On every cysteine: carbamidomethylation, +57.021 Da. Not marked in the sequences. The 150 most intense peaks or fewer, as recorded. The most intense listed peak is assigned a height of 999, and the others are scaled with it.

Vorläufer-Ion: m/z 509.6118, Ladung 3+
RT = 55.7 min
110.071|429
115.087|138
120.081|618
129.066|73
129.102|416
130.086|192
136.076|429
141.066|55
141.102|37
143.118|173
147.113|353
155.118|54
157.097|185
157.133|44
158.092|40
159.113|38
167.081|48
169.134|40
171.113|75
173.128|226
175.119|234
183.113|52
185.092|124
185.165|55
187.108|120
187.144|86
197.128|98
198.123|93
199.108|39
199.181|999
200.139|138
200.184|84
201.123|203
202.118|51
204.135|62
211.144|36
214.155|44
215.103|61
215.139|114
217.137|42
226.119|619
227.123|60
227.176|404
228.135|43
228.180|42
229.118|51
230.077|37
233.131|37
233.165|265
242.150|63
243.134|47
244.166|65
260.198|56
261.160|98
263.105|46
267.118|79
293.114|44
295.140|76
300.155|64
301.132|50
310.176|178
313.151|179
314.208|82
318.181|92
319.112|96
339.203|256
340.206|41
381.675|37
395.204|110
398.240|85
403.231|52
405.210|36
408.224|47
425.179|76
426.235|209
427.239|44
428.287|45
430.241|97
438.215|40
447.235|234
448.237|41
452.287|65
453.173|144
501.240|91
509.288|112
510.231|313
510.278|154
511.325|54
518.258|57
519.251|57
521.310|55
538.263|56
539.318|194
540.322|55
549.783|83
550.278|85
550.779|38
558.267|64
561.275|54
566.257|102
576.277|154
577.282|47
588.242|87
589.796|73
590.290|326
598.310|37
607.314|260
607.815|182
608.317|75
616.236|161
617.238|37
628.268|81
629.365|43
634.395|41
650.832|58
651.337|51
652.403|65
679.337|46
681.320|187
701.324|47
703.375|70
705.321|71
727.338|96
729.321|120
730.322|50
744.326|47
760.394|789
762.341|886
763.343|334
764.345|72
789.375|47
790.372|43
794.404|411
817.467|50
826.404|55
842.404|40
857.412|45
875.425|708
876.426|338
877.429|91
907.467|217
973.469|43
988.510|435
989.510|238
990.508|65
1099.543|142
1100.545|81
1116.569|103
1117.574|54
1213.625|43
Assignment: ILSPQILGEEHYK
Probability correct: 50%
Alternatives: ILSPQIIGEEHYK, 50%
I/L variants: identical fragment masses.
Measured neutral mass: 1525.814 Da
Peak identities (top candidate): immonium H = 110.071; y1-H2O = 129.102; y1-NH3 = 130.086; immonium Y = 136.076; int. LG-CO = 143.118; y1 = 147.113; int. SP-CO = 157.097; int. SP-H2O = 167.081; int. LG = 171.113; int. LS-CO = 173.128; int. LS-H2O = 183.113; int. SP = 185.092; int. PQ-CO = 198.123; a2 = 199.181; a2 iso1 = 200.184; int. LS = 201.123; int. QI-CO = 214.155; int. PQ = 226.119; int. PQ iso1 = 227.123; b2 = 227.176; b2 iso1 = 228.180; int. QI = 242.150; int. SPQ-H2O = 295.140; int. LGE = 300.155; int. HY = 301.132; y2 = 310.176; int. SPQ = 313.151; b3 = 314.208; int. PQI = 339.203; int. PQI iso1 = 340.206; y6++ = 381.675; y10+++ = 405.210; int. LSPQ = 426.235; int. LSPQ iso1 = 427.239; y7++ = 438.215; y3 = 447.235; y3 iso1 = 448.237; int. PQIL = 452.287; int. GEEH = 453.173; a5 = 511.325; b5-H2O = 521.310; b5 = 539.318; b5 iso1 = 540.322; y9-H2O++ = 549.783; y9-NH3++ = 550.278; y9-NH3++ iso1 = 550.779; y4-H2O = 558.267; y4 = 576.277; y4 iso1 = 577.282; y10-H2O++ = 598.310; y10++ = 607.314; y10++ iso1 = 607.815; y10++ iso2 = 608.317; b6-H2O = 634.395; y11++ = 650.832; y11++ iso1 = 651.337; b6 = 652.403; y5 = 705.321; y6-H2O = 744.326; y6 = 762.341; y6 iso1 = 763.343; y6 iso2 = 764.345; y7-H2O = 857.412; y7 = 875.425; y7 iso1 = 876.426; y7 iso2 = 877.429; y8 = 988.510; y8 iso1 = 989.510; y8 iso2 = 990.508; y9-NH3 = 1099.543; y9-NH3 iso1 = 1100.545; y9 = 1116.569; y9 iso1 = 1117.574; y10 = 1213.625

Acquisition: The enzyme used for digestion was trypsin. Run on Orbitrap Exploris 480, fragmented with HCD.